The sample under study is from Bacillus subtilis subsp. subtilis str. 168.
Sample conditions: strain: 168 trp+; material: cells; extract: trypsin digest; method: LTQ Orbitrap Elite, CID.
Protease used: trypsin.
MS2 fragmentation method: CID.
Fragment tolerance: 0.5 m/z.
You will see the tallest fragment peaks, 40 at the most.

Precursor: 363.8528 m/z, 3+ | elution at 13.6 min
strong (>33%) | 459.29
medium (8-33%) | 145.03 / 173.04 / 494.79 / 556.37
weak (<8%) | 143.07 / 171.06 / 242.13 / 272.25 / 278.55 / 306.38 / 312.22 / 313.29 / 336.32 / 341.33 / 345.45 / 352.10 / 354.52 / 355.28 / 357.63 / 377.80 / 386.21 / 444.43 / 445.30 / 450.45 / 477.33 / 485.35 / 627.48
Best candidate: TAYSNLQHR (confidence 99%)
Molecular formula: C46H72N16O15
Calculated mass: 1088.5363 Da
Explained intensity: 61%
Cleavages seen: 3 of 8
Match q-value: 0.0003
Neutral mass: 1088.537 Da
Interpreted peaks:
459.29 y7^2
494.79 y8^2
173.04 b2
145.03 a2
377.80 y6^2